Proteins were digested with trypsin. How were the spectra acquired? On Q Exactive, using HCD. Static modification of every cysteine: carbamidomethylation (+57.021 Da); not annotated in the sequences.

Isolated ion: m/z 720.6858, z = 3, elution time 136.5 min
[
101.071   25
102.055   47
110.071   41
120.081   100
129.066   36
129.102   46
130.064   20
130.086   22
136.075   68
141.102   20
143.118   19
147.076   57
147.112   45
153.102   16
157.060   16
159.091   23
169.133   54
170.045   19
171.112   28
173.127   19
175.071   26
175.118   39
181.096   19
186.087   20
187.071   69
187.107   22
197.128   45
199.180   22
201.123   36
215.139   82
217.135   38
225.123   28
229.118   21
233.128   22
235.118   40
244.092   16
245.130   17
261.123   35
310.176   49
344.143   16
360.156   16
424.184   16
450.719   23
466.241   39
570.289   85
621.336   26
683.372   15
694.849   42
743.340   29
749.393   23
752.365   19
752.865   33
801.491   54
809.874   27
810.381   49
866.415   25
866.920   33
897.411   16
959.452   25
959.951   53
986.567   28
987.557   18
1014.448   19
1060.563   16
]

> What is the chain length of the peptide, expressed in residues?
17 residues in total.

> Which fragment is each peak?
y1 +R (175.118), y3 +QY (466.241), y6++ +RYD (450.719), y10++ (694.849), y11++ +D (752.365), y12++ +D (809.874), y13++ +L (866.415), y15++ +GE (959.452), b2-H2O (225.123), a1 (102.055), a2 (215.139), internal-LDD (344.143), Imm-Q (101.071), Imm-F (120.081), Imm-Y (136.075), y11++ iso1 (752.865), y12++ iso1 (810.381), y13++ iso1 (866.920), y15++ iso1 (959.951)

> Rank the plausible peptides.
ELGELDDLFIDRYDQYR (0.90)

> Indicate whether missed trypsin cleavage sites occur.
1, located after R12.